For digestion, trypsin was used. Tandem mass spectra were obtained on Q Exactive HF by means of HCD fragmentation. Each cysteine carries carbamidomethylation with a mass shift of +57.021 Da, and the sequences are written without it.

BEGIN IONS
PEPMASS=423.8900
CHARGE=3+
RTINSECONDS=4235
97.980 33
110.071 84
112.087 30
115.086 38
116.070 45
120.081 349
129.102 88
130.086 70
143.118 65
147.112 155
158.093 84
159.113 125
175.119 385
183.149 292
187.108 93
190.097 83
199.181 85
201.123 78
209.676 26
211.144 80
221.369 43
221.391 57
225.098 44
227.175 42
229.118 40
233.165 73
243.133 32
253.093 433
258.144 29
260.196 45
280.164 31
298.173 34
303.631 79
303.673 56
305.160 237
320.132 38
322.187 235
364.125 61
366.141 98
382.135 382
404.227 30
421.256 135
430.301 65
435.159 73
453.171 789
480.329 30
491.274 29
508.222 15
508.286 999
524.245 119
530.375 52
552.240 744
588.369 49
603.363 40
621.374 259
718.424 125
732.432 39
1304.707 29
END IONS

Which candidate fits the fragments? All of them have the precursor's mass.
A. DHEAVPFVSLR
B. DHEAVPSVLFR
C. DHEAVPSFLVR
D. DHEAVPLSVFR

D fits best.

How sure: secure
Matched peaks: 110.07 (imm H); 112.09 (imm R-NH3); 120.08 (imm F); 158.09 (y1-NH3); 159.11 (internal-SV-CO); 175.12 (y1); 183.15 (internal-PL-CO); 187.11 (internal-SV); 201.12 (internal-LS); 211.14 (internal-PL); 225.10 (a2); 253.09 (b2); 280.16 (internal-PLS-H2O); 298.17 (internal-PLS); 305.16 (y2-NH3); 322.19 (y2); 364.13 (b3-H2O); 382.14 (b3); 404.23 (y3-NH3); 421.26 (y3); 435.16 (b4-H2O); 453.17 (b4); 508.29 (y4); 524.25 (a5); 552.24 (b5); 603.36 (y5-H2O); 621.37 (y5); 718.42 (y6)